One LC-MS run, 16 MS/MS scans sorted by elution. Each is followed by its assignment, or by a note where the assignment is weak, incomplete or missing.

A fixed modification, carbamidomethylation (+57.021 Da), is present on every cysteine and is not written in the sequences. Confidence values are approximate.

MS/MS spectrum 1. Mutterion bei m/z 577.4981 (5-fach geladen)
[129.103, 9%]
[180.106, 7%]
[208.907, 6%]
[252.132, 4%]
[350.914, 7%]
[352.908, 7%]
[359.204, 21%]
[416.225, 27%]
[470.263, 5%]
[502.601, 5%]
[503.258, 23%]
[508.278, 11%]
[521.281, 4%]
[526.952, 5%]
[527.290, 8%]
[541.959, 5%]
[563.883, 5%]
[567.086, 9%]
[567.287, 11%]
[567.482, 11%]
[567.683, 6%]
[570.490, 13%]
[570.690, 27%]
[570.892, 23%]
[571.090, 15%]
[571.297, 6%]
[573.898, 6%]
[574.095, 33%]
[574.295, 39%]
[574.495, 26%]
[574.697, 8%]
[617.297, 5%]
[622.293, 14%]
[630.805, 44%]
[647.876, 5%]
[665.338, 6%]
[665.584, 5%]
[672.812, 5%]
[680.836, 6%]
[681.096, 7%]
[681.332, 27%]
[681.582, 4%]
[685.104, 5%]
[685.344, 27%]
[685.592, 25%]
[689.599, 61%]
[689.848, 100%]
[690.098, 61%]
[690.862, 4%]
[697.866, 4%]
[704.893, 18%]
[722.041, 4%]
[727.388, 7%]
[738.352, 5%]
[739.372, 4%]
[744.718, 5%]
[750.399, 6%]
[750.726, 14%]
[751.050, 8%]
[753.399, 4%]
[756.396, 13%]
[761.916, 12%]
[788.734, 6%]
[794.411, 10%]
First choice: unassigned
Precursor neutral mass: 2882.454 Da

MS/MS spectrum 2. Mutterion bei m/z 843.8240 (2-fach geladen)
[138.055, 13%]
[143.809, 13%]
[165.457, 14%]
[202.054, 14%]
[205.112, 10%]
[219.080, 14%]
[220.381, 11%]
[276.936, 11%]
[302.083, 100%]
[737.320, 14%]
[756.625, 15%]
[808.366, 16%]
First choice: AM[Oxidation]CEQNEANEEAM[Oxidation]K
Probability correct: 60%
Competing matches: something else (confidence 40%)
Precursor neutral mass: 1685.633 Da
Labelled peaks:
737.320	y6
808.366	y7
219.080	b2

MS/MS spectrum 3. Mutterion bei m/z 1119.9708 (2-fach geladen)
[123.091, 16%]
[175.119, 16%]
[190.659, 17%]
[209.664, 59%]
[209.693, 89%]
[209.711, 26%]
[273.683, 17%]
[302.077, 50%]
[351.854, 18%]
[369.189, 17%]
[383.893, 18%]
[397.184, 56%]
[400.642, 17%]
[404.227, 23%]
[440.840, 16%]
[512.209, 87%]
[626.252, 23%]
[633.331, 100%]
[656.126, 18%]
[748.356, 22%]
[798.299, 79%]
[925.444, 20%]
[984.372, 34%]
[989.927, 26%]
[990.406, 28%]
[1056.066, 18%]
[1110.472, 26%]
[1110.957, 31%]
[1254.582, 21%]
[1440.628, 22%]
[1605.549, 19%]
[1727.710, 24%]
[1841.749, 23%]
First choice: no peptide assigned
Precursor neutral mass: 2237.927 Da

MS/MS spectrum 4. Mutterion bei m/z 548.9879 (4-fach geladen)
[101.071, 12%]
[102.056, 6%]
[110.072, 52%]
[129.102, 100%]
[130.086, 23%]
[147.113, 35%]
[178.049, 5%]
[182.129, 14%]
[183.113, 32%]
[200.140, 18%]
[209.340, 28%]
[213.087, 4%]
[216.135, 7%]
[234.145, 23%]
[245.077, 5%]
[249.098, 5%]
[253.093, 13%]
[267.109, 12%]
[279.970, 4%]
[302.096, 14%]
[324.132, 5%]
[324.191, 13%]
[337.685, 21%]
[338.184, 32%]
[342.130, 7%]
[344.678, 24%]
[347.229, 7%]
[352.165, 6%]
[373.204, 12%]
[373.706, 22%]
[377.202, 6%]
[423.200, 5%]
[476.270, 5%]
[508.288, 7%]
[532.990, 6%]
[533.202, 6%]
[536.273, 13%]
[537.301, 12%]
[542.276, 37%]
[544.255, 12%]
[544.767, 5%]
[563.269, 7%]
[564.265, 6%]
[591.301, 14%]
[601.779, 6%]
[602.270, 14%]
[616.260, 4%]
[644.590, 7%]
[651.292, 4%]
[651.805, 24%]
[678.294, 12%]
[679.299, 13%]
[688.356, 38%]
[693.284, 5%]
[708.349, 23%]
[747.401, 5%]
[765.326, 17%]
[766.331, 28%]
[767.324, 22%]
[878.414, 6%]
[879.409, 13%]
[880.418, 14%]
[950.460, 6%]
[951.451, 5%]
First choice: LKEHM[Oxidation]QYCM[Oxidation]DHPDEISK
Probability correct: 90%
Mods: oxidation on M5 and oxidation on M9
Intensity explained: 38%
Precursor neutral mass: 2191.922 Da
Labelled peaks:
147.113	y1
234.145	y2
347.229	y3
476.270	y4
591.301	y5
688.356	y6
344.678	y6(2+)
508.288	b4
129.102	y1-H2O
130.086	y1-NH3
216.135	y2-H2O
532.990	prec-CH4SO(4+)
342.130	int PDE
101.071	Imm-Q
102.056	Imm-E
110.072	Imm-H

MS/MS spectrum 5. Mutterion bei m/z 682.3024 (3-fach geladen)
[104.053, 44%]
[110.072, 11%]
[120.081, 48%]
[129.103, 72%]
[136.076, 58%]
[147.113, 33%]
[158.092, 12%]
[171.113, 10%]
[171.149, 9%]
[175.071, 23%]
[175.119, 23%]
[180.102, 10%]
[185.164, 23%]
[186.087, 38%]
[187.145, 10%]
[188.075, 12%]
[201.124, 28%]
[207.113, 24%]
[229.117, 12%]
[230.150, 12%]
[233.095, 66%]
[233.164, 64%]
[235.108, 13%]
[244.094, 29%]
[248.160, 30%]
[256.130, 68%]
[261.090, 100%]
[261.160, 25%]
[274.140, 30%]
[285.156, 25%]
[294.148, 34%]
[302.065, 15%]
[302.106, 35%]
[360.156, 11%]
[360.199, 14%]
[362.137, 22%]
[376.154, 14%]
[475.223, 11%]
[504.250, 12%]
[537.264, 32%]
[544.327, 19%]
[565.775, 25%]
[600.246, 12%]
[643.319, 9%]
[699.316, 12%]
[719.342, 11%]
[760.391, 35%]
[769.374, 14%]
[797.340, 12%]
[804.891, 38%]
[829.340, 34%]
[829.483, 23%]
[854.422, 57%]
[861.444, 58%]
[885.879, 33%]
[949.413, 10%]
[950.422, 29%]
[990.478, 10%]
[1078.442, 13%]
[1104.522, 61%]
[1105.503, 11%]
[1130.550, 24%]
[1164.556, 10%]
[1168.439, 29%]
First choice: unknown
Precursor neutral mass: 2043.885 Da

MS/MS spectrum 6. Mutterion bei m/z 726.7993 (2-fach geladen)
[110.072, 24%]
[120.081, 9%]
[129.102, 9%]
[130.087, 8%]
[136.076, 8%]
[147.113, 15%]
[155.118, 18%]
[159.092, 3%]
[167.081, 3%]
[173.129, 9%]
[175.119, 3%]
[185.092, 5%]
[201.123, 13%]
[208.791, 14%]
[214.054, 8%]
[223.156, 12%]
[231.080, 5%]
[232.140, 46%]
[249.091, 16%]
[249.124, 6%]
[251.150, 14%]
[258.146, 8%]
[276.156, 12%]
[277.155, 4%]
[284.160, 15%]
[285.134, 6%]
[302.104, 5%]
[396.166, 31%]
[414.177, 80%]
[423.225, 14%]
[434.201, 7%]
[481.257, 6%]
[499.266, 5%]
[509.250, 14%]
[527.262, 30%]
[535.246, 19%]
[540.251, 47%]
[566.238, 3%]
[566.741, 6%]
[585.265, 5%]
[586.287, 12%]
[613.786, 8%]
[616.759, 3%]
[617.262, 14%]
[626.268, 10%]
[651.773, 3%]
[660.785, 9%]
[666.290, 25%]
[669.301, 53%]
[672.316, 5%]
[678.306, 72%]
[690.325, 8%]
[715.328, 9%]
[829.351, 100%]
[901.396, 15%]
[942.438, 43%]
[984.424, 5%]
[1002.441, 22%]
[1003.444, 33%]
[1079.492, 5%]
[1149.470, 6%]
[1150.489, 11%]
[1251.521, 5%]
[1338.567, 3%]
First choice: unassigned
Precursor neutral mass: 1451.584 Da

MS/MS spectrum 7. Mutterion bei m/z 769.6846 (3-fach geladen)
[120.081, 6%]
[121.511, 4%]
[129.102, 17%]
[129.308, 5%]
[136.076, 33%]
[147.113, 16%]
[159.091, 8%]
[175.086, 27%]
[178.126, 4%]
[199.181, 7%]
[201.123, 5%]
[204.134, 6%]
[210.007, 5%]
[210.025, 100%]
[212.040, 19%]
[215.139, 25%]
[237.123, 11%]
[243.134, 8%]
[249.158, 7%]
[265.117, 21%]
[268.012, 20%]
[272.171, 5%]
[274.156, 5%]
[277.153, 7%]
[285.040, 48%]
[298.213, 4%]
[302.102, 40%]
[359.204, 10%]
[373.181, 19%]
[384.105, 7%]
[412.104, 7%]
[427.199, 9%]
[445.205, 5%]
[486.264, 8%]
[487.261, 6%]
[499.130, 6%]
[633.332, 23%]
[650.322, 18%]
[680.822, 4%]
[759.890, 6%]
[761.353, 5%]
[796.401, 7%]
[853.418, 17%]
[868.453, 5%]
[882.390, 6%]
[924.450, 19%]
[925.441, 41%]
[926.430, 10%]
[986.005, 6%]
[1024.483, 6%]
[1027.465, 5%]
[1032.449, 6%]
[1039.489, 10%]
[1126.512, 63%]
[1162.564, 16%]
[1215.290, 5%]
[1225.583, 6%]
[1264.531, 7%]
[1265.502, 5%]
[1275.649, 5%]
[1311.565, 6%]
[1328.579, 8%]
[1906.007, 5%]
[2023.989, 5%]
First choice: no confident match
Precursor neutral mass: 2306.032 Da

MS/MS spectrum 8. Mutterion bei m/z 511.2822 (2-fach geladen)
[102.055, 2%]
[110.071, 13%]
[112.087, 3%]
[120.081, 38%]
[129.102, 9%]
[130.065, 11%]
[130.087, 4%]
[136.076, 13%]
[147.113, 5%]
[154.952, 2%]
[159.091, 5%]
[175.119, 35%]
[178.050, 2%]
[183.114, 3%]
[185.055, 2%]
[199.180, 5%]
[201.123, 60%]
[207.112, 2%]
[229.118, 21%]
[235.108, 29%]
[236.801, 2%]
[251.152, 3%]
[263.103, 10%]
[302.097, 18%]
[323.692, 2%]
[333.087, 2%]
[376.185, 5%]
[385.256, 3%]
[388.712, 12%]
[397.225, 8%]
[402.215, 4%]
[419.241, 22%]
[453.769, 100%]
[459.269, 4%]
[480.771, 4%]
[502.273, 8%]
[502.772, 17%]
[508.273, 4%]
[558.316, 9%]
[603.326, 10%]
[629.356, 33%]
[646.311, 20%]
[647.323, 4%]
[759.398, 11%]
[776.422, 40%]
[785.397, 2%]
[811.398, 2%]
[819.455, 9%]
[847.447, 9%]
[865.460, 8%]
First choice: DLFARPFR
Probability correct: 70%
Competing matches: something else (confidence 30%)
Precursor neutral mass: 1020.550 Da
Labelled peaks:
175.119	y1
419.241	y3
323.692	y5(2+)
397.225	y6(2+)
453.769	y7(2+)
229.118	b2
376.185	b3
603.326	b5
847.447	b7
402.215	y3-NH3
558.316	y4-NH3
629.356	y5-NH3
776.422	y6-NH3
388.712	y6-NH3(2+)
201.123	a2
819.455	a7
502.273	prec-H2O(2+)
502.772	prec-NH3(2+)
112.087	Imm-R-NH3
120.081	Imm-F

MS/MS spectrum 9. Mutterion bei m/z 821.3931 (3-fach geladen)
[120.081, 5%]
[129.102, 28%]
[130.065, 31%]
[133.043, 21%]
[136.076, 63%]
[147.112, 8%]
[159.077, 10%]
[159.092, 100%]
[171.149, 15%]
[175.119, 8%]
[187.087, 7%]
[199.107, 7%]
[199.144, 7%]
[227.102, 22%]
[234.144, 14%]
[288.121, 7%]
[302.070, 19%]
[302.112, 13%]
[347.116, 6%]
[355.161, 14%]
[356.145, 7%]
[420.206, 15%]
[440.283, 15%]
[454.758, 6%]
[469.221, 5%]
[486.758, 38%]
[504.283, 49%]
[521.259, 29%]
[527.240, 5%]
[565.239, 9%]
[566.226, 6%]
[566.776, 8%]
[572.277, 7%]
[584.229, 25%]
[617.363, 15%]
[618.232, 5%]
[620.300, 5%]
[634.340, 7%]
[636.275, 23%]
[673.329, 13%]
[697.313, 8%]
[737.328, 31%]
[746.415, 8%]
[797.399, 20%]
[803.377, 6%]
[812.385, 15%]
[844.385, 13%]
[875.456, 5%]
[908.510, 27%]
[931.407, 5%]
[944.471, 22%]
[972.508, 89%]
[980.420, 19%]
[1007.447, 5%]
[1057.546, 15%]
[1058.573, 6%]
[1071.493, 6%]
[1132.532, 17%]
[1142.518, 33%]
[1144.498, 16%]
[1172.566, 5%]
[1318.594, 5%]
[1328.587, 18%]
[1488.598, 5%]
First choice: unassigned
Precursor neutral mass: 2461.157 Da

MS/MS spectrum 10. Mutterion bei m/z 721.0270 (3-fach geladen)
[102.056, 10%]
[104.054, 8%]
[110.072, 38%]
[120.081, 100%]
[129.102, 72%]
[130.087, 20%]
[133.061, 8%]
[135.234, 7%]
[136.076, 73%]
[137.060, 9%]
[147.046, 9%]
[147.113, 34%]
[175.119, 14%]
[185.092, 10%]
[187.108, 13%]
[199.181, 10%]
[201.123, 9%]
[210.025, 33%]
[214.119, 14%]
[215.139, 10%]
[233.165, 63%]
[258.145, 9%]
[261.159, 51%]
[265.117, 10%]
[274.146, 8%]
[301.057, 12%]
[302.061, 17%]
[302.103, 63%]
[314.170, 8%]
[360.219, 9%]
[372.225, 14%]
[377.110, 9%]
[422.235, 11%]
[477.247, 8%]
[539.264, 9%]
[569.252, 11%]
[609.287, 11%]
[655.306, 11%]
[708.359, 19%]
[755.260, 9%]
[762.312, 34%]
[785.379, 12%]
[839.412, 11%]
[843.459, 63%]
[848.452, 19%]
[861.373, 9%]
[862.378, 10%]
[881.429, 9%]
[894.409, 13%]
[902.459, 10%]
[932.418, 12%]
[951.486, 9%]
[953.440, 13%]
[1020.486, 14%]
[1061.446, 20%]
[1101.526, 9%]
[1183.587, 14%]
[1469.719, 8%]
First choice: not identified
Precursor neutral mass: 2160.059 Da
A peptide near this m/z would explain some peaks: HGTYTSDVAEFNMVMETTK, 3+, precursor 720.99. Ions: y1 147.113, y5 609.287, y6 708.359, b8 861.373, y8 953.440, b10 1061.446

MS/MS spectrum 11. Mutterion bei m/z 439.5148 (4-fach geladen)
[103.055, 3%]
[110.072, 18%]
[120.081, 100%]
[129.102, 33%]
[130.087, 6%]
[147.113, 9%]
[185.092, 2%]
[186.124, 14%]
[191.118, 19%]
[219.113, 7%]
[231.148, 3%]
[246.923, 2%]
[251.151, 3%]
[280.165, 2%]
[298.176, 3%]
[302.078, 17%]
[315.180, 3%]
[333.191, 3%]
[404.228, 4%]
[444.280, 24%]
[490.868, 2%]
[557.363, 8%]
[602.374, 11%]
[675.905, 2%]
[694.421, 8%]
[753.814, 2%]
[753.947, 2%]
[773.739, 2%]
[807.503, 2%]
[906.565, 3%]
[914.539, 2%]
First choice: no reliable match
Precursor neutral mass: 1754.030 Da

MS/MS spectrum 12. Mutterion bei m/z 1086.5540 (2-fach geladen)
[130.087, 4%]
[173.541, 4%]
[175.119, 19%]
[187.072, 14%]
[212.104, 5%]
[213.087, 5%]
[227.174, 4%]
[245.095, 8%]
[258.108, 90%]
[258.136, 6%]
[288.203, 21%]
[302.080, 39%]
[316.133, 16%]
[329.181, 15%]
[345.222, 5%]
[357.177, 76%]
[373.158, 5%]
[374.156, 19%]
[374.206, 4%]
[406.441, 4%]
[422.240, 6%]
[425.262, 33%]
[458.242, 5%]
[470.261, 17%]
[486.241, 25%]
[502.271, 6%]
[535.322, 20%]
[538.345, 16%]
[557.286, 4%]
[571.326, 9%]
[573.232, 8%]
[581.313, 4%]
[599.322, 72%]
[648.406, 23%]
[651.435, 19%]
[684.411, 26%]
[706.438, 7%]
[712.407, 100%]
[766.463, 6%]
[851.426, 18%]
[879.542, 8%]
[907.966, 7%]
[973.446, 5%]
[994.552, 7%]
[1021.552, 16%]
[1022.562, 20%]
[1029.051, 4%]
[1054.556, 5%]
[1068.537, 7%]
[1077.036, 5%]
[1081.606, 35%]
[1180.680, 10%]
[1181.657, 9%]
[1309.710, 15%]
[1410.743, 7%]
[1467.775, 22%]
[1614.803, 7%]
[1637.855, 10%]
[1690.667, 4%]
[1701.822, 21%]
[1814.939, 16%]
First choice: DAAVISM[Oxidation]GTEVSDLDLLHIR via the M+1 peak
Probability correct: 90%
Mods: oxidation on M7
Intensity explained: 51%
Precursor neutral mass: 2171.093 Da (M+1 peak)
Labelled peaks:
175.119	y1
288.203	y2
425.262	y3
538.345	y4
651.435	y5
766.463	y6
879.542	y7
994.552	y8
1081.606	y9
1180.680	y10
1309.710	y11
1410.743	y12
1467.775	y13
1614.803	y14
1701.822	y15
851.426	y15(2+)
1814.939	y16
907.966	y16(2+)
187.072	b2
258.108	b3
357.177	b4
470.261	b5
557.286	b6
1637.855	y15-CH4SO
973.446	b10-H2O
329.181	a4
1077.036	prec-H2O(2+)
227.174	int LL

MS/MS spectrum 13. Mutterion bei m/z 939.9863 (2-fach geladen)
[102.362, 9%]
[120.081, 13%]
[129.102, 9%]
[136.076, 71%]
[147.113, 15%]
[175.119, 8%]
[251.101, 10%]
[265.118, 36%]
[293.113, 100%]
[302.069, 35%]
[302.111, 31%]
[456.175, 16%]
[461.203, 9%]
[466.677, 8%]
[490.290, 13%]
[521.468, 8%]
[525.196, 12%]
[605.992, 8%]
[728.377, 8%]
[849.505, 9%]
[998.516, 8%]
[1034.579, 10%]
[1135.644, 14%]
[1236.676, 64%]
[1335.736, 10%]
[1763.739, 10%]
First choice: no peptide assigned
Precursor neutral mass: 1877.958 Da

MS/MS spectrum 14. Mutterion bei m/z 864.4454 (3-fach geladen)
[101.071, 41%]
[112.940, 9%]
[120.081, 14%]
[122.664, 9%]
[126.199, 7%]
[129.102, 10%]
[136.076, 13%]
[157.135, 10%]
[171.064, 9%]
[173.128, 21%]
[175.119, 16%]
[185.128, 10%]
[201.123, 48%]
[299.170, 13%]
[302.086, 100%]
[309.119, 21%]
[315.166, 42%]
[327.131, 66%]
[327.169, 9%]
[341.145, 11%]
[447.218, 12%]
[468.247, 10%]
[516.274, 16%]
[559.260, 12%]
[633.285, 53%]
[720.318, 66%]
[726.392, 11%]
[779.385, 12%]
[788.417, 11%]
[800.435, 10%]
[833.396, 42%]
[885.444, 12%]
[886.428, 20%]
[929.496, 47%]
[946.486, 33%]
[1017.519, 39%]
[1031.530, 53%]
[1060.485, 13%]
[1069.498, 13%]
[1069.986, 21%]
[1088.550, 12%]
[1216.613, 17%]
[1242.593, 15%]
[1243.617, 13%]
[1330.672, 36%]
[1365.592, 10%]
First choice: unidentified
Precursor neutral mass: 2590.314 Da

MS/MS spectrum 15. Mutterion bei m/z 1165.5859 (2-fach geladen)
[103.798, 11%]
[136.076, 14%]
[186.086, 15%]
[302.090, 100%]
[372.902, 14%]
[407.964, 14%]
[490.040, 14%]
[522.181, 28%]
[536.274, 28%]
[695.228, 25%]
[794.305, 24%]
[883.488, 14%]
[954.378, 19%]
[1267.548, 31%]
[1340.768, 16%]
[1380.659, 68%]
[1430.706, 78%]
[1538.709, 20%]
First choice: none found
Precursor neutral mass: 2329.157 Da

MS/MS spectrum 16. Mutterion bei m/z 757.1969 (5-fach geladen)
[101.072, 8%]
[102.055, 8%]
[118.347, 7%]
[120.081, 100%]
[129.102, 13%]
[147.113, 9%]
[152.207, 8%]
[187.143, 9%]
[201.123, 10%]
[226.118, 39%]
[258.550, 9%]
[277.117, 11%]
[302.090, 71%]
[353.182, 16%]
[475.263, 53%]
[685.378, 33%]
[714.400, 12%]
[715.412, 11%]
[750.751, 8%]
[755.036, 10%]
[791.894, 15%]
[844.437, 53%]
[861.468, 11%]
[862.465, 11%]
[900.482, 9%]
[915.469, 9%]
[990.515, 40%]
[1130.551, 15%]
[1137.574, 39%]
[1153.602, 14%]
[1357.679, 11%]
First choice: no peptide assigned
Precursor neutral mass: 3780.948 Da

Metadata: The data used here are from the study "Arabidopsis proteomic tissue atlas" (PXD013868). The analysed material came from Arabidopsis thaliana. Sample conditions: strain: Columbia-0; genotype: wild type. enzyme=trypsin. Recorded with HCD fragmentation (instrument: Q Exactive HF).